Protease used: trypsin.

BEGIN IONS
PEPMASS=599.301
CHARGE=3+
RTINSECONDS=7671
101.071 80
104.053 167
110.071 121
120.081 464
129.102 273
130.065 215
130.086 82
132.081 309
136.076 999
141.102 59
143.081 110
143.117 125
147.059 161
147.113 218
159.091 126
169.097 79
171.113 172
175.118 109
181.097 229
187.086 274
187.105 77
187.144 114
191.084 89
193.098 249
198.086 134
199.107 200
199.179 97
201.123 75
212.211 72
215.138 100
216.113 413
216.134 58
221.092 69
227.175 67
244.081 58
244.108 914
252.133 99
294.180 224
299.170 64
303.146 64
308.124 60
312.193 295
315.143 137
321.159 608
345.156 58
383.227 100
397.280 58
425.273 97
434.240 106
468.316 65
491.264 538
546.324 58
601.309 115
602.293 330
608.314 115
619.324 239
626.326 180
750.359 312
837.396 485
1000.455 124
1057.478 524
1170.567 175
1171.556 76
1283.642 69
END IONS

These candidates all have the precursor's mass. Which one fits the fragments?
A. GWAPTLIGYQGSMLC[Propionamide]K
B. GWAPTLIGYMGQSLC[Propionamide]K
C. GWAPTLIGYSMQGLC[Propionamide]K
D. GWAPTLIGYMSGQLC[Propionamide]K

Best fit: C
Matched fragment ions of the b and y series: 11 for A, 11 for B, 14 for C and 12 for D.

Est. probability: 0.90
Interpreted peaks: 136.076 is immonium Y, 244.108 is b2+, 321.159 is y2+, 491.264 is y4+, 1057.478 is y9+, 837.396 is y7+, 216.113 is a2+, 602.293 is y5-NH3+, 750.359 is y6+, 312.193 is internal-PTL, 129.102 is y1-H2O+, 193.098 is internal-GY-CO, 619.324 is y5+, 181.097 is internal-PT-H2O, 294.180 is internal-PTL-H2O, 147.113 is y1+, 199.107 is internal-PT, 626.326 is b6+, 1170.567 is y10+, 171.113 is internal-IG, 104.053 is immonium M, 315.143 is b3+, 159.091 is immonium W, 143.117 is internal-IG-CO, 1000.455 is y8+, 608.314 is b6-H2O+, 187.144 is internal-TL-CO, 434.240 is y3+, 383.227 is internal-APTL, 215.138 is internal-TL, 425.273 is internal-PTLI, 199.179 is internal-LI-CO, 130.086 is y1-NH3+, 101.071 is immonium Q, 169.097 is internal-AP, 221.092 is internal-GY, 1283.642 is y11+, 227.175 is internal-LI, 303.146 is y2-H2O+, 299.170 is internal-QGL, 308.124 is internal-GYS, 141.102 is internal-AP-CO, 345.156 is internal-GLC[Propionamide]